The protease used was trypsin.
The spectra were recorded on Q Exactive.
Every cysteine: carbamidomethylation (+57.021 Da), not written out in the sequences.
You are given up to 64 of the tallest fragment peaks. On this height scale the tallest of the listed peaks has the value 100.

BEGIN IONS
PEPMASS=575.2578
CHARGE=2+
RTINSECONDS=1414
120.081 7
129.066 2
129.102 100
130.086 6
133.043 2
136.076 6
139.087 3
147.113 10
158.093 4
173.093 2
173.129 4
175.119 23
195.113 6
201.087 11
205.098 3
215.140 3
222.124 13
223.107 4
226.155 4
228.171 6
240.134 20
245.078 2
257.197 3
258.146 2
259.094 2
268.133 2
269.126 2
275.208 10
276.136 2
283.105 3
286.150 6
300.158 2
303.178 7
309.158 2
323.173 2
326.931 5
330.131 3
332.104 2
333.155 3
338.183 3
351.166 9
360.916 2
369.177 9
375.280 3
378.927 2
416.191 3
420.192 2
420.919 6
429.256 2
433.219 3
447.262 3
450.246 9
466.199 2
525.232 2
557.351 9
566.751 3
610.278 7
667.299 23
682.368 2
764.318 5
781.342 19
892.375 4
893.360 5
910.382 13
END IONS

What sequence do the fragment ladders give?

Precursor record: m/z 575.2578 | charge 2+ | neutral mass 1148.501 Da.

Starting from water plus a proton (19.018), the y series reads from the C-terminus:
y1 175.119: +156.101 = R
y2 303.178: +128.059 = Q
y3 450.246: +147.068 = F
y4 610.278: +160.032 = C(+57.02)
y5 667.299: +57.021 = G
y6 781.342: +114.043 = N
y7 910.382: +129.040 = E
Last y -> MH+ (whole peptide): 239.13 = residues left unassigned

Stepping through the b ions from the N-terminus, beginning from a proton (1.007):
b(n) 240.134: +239.127 = residues left unassigned
b(n) 369.177: +129.043 = E

Combined: {239.127}ENGCFQR. These steps give only the mass of each gap.

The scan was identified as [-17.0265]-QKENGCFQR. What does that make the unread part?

[-17.0265]-QK accounts for the 239.127 gap (calc. 239.127).
Peptide mass: 1148.503 Da (calculated).

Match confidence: high, 99%
Ion assignments: 175.119 -> y1, 667.299 -> y5, 240.134 -> b2, 781.342 -> y6, 222.124 -> b2-H2O, 910.382 -> y7, 351.166 -> b3-H2O, 369.177 -> b3, 450.246 -> y3, 303.178 -> y2, 610.278 -> y4, 120.081 -> imm(F), 286.150 -> y2-NH3, 764.318 -> y6-NH3, 893.360 -> y7-NH3, 158.093 -> y1-NH3, 892.375 -> y7-H2O, 223.107 -> b2-NH3, 433.219 -> y3-NH3, 566.751 -> p-NH3²⁺, 133.043 -> imm(C(cam)), 276.136 -> int(FQ), 258.146 -> int(KE), 332.104 -> int(NGC), 466.199 -> b4-NH3